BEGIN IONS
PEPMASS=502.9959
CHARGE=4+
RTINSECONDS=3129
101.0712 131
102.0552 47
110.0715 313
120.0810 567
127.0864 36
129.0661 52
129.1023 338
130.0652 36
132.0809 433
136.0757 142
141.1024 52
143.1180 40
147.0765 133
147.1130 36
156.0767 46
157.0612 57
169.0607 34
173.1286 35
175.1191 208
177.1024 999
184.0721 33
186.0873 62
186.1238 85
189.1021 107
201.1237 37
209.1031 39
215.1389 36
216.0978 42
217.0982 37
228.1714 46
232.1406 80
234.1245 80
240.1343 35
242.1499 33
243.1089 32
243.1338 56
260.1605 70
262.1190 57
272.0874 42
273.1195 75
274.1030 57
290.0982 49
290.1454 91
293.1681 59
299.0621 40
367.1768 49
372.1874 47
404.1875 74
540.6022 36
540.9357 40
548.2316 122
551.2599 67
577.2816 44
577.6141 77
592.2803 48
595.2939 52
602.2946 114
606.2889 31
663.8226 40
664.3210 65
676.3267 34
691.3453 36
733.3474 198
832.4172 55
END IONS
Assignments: 101.0712 is immonium Q | 102.0552 is immonium E | 110.0715 is immonium H | 120.0810 is immonium F | 175.1191 is y1 | 177.1024 is a1 | 186.0873 is internal GQ | 186.1238 is internal GK | 209.1031 is internal HA | 216.0978 is internal SQ | 234.1245 is a2 | 243.1089 is internal GQG | 262.1190 is b2 | 273.1195 is y2-NH3 | 290.1454 is y2 | 367.1768 is y6++ | 372.1874 is internal SQVG | 540.6022 is y15+++ | 540.9357 is y15+++ 13C | 548.2316 is y4 | 551.2599 is y10-NH3++ | 595.2939 is y11++ | 602.2946 is y17+++ | 663.8226 is y12++ | 676.3267 is y5 | 733.3474 is y6 | 832.4172 is y7
Putative peptide: (+57.02)-FGQGVHHAASQVGKEEDR
Estimated confidence: leaning, 80%
Could also be: none

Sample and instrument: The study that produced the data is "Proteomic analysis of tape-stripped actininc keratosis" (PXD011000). The sample derives from Homo sapiens. The sample: material: skin stratum corneum (tape strip); clinical group: normal skin. Digestion of the proteins employed trypsin. Data were collected with HCD fragmentation on Q Exactive.